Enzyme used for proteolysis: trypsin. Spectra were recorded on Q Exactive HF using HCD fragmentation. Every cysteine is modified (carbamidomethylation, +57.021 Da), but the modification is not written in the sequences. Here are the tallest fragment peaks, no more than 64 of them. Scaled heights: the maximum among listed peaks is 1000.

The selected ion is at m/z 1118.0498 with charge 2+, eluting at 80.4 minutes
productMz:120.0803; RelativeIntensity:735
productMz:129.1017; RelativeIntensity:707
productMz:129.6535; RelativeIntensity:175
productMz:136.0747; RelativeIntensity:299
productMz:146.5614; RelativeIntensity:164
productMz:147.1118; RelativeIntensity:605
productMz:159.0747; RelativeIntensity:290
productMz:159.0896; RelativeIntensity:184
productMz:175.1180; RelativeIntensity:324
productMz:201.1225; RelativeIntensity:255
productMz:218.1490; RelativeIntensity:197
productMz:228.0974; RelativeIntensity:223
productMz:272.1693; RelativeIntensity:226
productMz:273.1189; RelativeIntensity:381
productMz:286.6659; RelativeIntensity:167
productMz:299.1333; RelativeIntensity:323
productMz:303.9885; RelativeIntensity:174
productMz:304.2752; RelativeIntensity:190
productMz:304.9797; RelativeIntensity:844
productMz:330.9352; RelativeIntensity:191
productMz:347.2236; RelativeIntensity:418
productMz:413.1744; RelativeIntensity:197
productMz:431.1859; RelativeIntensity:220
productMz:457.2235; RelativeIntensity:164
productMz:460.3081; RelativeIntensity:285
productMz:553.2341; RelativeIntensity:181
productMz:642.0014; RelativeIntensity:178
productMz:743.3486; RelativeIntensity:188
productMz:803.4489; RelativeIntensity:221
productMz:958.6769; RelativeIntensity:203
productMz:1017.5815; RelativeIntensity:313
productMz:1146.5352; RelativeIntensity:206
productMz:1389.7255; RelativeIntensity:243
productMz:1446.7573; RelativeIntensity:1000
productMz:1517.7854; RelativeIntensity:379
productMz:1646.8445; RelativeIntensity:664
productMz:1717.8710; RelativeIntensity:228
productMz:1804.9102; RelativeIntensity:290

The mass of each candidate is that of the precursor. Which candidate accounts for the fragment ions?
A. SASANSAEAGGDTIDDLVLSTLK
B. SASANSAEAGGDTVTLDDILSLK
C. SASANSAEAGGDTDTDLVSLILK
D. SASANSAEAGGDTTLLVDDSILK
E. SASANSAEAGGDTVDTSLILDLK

Option: B; peptide: SASANSAEAGGDTVTLDDILSLK.

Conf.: almost certain, 99%
Marked peaks: y1 at 147.1118; y3 at 347.2236; y4 at 460.3081; y7 at 803.4489; y9 at 1017.5815; y13 at 1389.7255; y14 at 1446.7573; y15 at 1517.7854; y16 at 1646.8445; y17 at 1717.8710; y18 at 1804.9102; b2 at 159.0747; b5 at 431.1859; y1-H2O at 129.1017; b3-H2O at 228.0974; b4-H2O at 299.1333; b5-H2O at 413.1744; internal TV at 201.1225; internal SAN at 273.1189; internal LDDI at 457.2235